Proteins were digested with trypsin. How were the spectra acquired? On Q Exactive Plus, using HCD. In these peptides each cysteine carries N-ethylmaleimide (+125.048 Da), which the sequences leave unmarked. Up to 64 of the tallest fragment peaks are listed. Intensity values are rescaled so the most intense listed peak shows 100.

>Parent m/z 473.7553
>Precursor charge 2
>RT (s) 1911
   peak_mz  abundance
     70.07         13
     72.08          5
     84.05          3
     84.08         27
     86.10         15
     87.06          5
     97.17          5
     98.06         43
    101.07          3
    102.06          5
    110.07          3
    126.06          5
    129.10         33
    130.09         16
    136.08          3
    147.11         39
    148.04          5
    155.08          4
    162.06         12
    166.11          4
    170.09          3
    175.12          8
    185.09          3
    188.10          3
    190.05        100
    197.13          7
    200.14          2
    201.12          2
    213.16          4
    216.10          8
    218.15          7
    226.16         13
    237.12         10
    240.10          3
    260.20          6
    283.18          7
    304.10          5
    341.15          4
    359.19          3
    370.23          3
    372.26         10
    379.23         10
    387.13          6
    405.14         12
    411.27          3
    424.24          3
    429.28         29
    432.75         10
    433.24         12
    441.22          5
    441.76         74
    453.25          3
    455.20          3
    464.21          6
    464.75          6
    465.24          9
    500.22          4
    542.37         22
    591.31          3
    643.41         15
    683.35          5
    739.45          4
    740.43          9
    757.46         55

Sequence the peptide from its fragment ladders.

From precursor m/z 473.7553 and charge 2+, the neutral mass comes to 945.496 Da.

y ions read from the C-terminal end; the starting point is water plus a proton (19.018):
y1 147.11: +128.09 = K
y3 372.26: +225.15 = maybe K + P; order not shown
y4 429.28: +57.02 = G
y5 542.37: +113.09 = L/I
y6 643.41: +101.04 = T
y7 757.46: +114.05 = N
From the end of the y ladder to the whole peptide (MH+): 189.04 = M(+15.99) with the terminal +42.01

b series | from N-terminus | start H+ (1.007):
b1 190.05: +189.04 = M(+15.99) with the terminal +42.01
b2 304.10: +114.05 = N
b3 405.14: +101.04 = T

Partial sequence: (ac)-M(ox)NTLG[225.15]K. L = Leu or Ile.

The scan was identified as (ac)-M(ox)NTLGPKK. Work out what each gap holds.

Gap 225.15 -> PK (225.148)
Calculated mass 945.495 Da; observed 945.496 Da.

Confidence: 99%
Marked peaks:
147.11,y1
372.26,y3
429.28,y4
542.37,y5
643.41,y6
757.46,y7
379.23,y7++
190.05,b1
304.10,b2
405.14,b3
129.10,y1-H2O
130.09,y1-NH3
411.27,y4-H2O
739.45,y7-H2O
740.43,y7-NH3
370.23,y7-H2O++
240.10,b2-CH4SO
341.15,b3-CH4SO
387.13,b3-H2O
500.22,b4-H2O
162.06,a1
441.76,parent-CH4SO++
464.75,parent-H2O++
465.24,parent-NH3++
155.08,int GP
188.10,int NT-CO
216.10,int NT
226.16,int PK
283.18,int GPK
70.07,imm. P
84.08,imm. K-NH3
86.10,imm. L/I
87.06,imm. N